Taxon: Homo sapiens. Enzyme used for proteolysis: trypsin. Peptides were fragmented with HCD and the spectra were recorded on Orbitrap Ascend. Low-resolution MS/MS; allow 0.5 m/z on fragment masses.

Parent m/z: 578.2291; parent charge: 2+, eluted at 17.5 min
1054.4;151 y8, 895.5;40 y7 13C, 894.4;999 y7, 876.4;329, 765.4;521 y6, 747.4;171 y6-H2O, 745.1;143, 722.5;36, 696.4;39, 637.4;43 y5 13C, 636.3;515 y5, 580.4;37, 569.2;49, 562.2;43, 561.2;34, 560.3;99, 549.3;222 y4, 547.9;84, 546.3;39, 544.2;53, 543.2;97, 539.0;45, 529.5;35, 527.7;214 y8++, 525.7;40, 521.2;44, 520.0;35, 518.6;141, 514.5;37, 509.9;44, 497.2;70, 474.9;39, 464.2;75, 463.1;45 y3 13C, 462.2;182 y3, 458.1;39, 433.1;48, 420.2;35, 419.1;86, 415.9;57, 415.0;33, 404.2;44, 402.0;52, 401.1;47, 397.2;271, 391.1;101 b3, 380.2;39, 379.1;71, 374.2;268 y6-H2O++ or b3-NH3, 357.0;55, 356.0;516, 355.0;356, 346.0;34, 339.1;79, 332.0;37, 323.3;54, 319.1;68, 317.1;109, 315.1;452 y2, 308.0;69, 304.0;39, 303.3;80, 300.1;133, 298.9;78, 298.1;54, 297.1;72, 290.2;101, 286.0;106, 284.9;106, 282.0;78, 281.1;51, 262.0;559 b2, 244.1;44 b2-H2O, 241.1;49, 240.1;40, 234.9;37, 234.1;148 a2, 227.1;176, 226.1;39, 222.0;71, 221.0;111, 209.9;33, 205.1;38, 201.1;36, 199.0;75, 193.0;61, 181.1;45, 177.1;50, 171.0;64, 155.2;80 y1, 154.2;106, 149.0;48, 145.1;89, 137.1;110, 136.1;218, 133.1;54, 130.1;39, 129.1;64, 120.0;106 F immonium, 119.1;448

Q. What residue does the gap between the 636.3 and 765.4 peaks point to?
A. Peak-to-peak difference 129.1; matches glutamate (E), residue mass 129.0.

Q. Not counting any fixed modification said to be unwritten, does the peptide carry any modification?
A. Yes, the peptide carries carbamidomethylation on C2, carbamidomethylation on C8 and a heavy SILAC label on K9.

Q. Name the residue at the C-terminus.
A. Lysine, i.e. K.

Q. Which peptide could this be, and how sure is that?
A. TC[Carbamidomethyl]EESSFC[Carbamidomethyl]K[Label:13C(6)15N(2)] - 99%

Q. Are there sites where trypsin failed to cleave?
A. No missed sites.

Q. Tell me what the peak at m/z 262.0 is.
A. m/z 262.0 is b2: the first 2 residues (TC), charge 1+.

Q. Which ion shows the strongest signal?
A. mz=894.4; ion=y7; description=the last 7 residues (EESSFCK), charge 1+